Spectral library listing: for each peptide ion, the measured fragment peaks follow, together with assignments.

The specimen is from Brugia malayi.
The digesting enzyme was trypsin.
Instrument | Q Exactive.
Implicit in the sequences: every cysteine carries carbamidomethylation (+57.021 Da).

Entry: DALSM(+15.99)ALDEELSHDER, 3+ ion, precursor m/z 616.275
102.055 180 imm E
104.053 77 imm M
110.071 555 imm H
112.087 68 imm R-NH3
120.080 113
127.086 68
129.102 239
136.039 93
136.075 165
141.065 116
143.081 76
143.117 128
147.112 68
154.049 250
157.133 110 int(AL-CO)
159.076 545 a2
171.076 175
173.128 65 int(LS-CO)
175.118 303 y1
185.128 68 int(AL)
187.071 631 b2
191.084 75 int(M(+15.99)A-CO)
200.037 62
201.123 138 int(LS)
217.081 112 int(DE-CO)
218.047 66
219.079 68 int(M(+15.99)A)
225.097 92 int(SH)
229.117 82 int(LD)
235.074 315 int(SM(+15.99))
242.113 76
245.076 121 int(DE)
253.092 91 int(HD)
255.133 71
272.160 71 a3
300.154 198 b3
304.160 700 y2
306.110 219 int(SM(+15.99)A)
335.149 110
374.118 61 int(DEE)
387.186 69 b4
419.189 125 y3
516.558 96 y13+++
554.252 295 y14+++
556.246 148 y4
565.239 111 y9++
621.780 152 y10++
643.276 342 y5
657.299 261 y11++
730.817 313 y12++
742.335 157 y13-CH4SO++
756.356 156 y6
765.327 106 y13-H2O++
774.333 999 y13++
788.338 70
827.422 79
830.872 139 y14++
831.377 157 y14++ iso1
885.404 137 y7
919.380 154
1014.442 166 y8
1129.471 264 y9
1242.552 117 y10
1313.599 89 y11
Reliability: high, 99%

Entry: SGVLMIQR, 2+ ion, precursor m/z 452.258
101.071 56 imm Q
102.055 15
104.053 39 imm M
110.071 35
112.087 40 imm R-NH3
113.071 14
115.087 23
116.071 84
117.066 70 a2
120.081 28
124.112 13
128.081 14
129.102 77 int(GV-CO)
131.117 17
136.076 37
145.060 156 b2
147.113 19
154.061 37
157.097 25 int(GV)
158.092 64 y1-NH3
169.133 106
170.059 17
171.087 14
171.112 14
172.115 21
175.118 326 y1
183.076 16
185.164 95 int(VL-CO)
187.144 19
199.107 127
213.159 53 int(VL)
216.133 29 a3
217.136 220
225.134 21
226.118 43 b3-H2O
227.102 22
242.149 45 int(IQ)
243.144 15
244.128 468 b3
252.098 23
268.140 90
269.124 68
270.180 25 int(GVL)
282.144 25
286.150 164 y2-NH3
288.202 28
303.177 129 y2
329.218 31 a4
330.695 31 y5++
357.212 74 b4
373.189 18 int(MIQ)
380.230 20 y6++
382.208 23
399.234 42 y3-NH3
412.254 15
416.260 372 y3
443.253 19 prec-H2O++
488.252 45 b5
530.273 25 y4-NH3
547.300 824 y4
643.358 25 y5-NH3
660.384 999 y5
759.452 67 y6
816.474 43 y7
Reliability: high, 99%

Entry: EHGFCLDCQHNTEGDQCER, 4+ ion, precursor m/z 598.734
101.071 177 imm Q
102.055 308 a1
104.052 58
110.071 999 imm H
112.087 62 imm R-NH3
116.016 260
116.070 87
120.080 422 imm F
127.049 90
129.065 155
129.102 115
130.086 60
133.042 341 imm C(cam)
133.060 112
136.075 248
147.112 61
158.092 102 y1-NH3
166.060 88
173.055 64 int(GD)
175.089 59
175.118 401 y1
176.081 126
178.063 54
181.060 48
185.055 49
195.087 56 int(HG)
200.138 73
203.084 59
221.102 337
226.081 52
239.112 62 a2
246.125 48
249.096 447 b2-H2O
250.081 87
252.107 73 int(HN)
267.107 414 b2
285.132 52
286.149 64 y2-H2O
302.119 66
304.159 147 y2
306.118 159 b3-H2O
316.116 50 b5++
324.128 238 b3
425.190 124
443.201 60 a4
453.185 78 b4-H2O
464.189 380 y3
470.212 65
471.194 96 b4
488.223 65
522.205 50
575.220 244 y4-NH3
592.247 271 y4
613.214 58 b5-H2O
631.225 236 b5
644.305 53
741.281 63 b12-H2O++
747.266 50 y6-NH3
750.285 54 b12++
764.293 263 y6
816.293 60 y13-NH3++
824.800 66 y13++
825.304 89 y13++ iso1
846.488 56
Reliability: high, 99%

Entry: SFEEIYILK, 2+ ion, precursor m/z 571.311
101.071 13
102.055 59 imm E
103.054 11
110.071 59
120.081 379 imm F
129.066 13
129.102 89 y1-H2O
130.086 70 y1-NH3
136.075 166 imm Y
143.117 13
144.080 60
147.112 93 y1
155.081 13
158.092 14
162.091 112
175.118 32
189.101 11
197.128 12
199.180 29 int(IL-CO)
207.112 999 a2
213.087 12
215.139 38 int(EI-CO)
227.174 17 int(IL)
231.097 38 int(EE-CO)
235.107 201 b2
241.081 31 int(EE-H2O)
242.185 14 y2-H2O
243.133 51 int(EI)
244.165 11
249.123 25 int(FE-CO)
249.159 67 int(IY-CO)
259.092 153 int(EE)
260.196 103 y2
262.150 21
277.117 29 int(FE)
277.154 67 int(IY)
326.170 27
354.165 32 int(EEI-H2O)
364.149 25 b3
372.176 89 int(EEI)
373.280 49 y3
388.185 14 int(EIY-H2O)
390.237 22 int(IYI)
406.160 17 int(FEE)
406.195 35 int(EIY)
434.191 11
489.234 11
493.193 13 b4
507.242 17
517.227 16
519.281 14 y8-NH3++
527.794 14 y8++
535.237 40 int(EEIY)
536.343 86 y4
585.282 20
585.617 24
585.951 16
605.262 18
648.321 23
649.427 46 y5
735.861 12
778.468 115 y6
889.503 33 y7-H2O
907.511 287 y7
Reliability: high, 99%

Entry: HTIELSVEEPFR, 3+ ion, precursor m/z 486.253
101.071 114
102.055 459 imm E
110.071 999 imm H
112.087 86 imm R-NH3
115.087 93
116.071 84
120.081 317 imm F
128.082 91
129.066 84
129.102 371
130.050 63
130.086 170
133.086 98
136.076 91
141.102 66
147.113 260
158.092 166 y1-NH3
159.113 129 int(SV-CO)
166.097 112
171.112 62
173.128 66 int(LS-CO)
175.119 564 y1
183.113 100 int(LS-H2O)
185.165 135
187.107 121 int(SV)
187.143 162 int(TI-CO)
190.097 59
195.087 149
197.128 71 int(TI-H2O)
201.123 152 int(LS)
210.123 107 y3++
213.086 56
213.159 58
215.139 93 int(TI)
217.133 169 int(PF-CO)
221.103 79 b2-H2O
229.118 149 int(VE)
239.113 412 b2
240.133 59
241.081 75 int(EE-H2O)
243.133 60 int(IE)
245.128 85 int(PF)
251.150 73
259.091 62 int(EE)
260.196 92
290.161 128
305.159 126 y2-NH3
316.176 69
322.186 110 y2
332.174 115 b6-H2O++
352.197 112 b3
402.213 142 y3-NH3
419.239 767 y3
463.228 100 b4-H2O
481.240 281 b4
530.270 74 y4-H2O
548.281 385 y4
594.323 169 b5
659.313 137 y5-H2O
663.344 442 b6-H2O
677.323 624 y5
681.355 230 b6
762.409 97 b7-H2O
776.389 102 y6
Reliability: high, 99%